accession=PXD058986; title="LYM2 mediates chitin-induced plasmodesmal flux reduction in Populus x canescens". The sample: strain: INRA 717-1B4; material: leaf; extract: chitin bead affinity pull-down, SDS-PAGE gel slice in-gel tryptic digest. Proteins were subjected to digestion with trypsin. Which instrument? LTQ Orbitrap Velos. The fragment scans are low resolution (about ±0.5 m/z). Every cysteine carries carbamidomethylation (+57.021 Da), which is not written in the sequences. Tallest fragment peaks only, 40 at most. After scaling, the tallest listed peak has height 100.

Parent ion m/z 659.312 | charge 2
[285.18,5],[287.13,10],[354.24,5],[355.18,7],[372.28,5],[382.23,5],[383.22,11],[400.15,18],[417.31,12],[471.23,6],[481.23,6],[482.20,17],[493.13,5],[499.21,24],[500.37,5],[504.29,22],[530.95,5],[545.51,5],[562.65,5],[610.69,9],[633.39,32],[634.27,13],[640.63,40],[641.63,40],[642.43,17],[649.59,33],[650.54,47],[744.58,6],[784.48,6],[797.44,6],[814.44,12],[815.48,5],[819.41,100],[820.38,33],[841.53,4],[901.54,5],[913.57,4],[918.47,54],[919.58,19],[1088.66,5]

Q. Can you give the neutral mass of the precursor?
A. M = (m/z − 1.00728) × 2 = 1316.609 Da.

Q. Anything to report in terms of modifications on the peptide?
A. No, none.

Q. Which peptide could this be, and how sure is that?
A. DNGLVWESGANR (prob. 99%)

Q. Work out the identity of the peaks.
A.
ion	m/z
b3	287.13
a4	372.28
b4-H2O	382.23
b4-NH3	383.22
b4	400.15
y4	417.31
a5	471.23
b5-H2O	481.23
b5-NH3	482.20
b5	499.21
b5 isotope	500.37
y5	504.29
y6	633.39
y6 isotope	634.27
prec-H2O^2	650.54
b7-NH3	797.44
b7	814.44
b7 isotope	815.48
y7	819.41
y7 isotope	820.38
y8	918.47
y8 isotope	919.58
y10	1088.66

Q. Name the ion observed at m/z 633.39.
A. The peak at m/z 633.39 is the ion y6, which here means the last 6 residues (ESGANR), charge 1+.

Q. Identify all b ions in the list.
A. b3, b4, b5 and b7.

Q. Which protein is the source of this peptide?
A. Uncharacterized protein (D5086_026774, A0ACC4B2X5), residues 136 to 147.

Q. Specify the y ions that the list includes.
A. y4, y5, y6, y7, y8 and y10.